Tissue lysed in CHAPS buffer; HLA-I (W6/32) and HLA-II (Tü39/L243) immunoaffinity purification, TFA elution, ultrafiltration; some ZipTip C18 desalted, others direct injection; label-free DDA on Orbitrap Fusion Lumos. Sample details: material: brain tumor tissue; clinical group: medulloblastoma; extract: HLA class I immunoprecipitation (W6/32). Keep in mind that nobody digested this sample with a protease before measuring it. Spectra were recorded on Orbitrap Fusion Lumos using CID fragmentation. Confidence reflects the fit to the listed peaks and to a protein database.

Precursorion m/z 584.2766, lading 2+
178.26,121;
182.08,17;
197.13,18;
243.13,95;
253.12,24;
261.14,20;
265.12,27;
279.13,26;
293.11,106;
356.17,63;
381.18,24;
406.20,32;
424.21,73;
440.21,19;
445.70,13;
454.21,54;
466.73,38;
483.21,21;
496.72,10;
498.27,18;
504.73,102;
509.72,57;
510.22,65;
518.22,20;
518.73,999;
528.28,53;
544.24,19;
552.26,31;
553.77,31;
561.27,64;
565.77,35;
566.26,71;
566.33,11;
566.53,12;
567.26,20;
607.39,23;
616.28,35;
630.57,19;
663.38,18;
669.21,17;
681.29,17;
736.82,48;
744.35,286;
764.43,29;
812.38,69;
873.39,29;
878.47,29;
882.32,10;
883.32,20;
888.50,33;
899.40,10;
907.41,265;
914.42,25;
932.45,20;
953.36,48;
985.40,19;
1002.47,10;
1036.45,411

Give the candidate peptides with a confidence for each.
- FAHPYQYEL: very high

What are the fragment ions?
243.13 y2-H2O+ | 261.14 y2+ | 265.12 internal YE-CO | 293.11 internal YE | 356.17 b3+ | 406.20 y3-H2O+ | 424.21 y3+ | 445.70 b7-NH3++ | 454.21 b7++ | 509.72 b8-H2O++ | 510.22 b8-NH3++ | 518.73 b8++ | 552.26 y4+ | 616.28 b5+ | 681.29 internal PYQYE | 744.35 b6+ | 812.38 y6+ | 907.41 b7+ | 1002.47 y8-H2O+ | 1036.45 b8+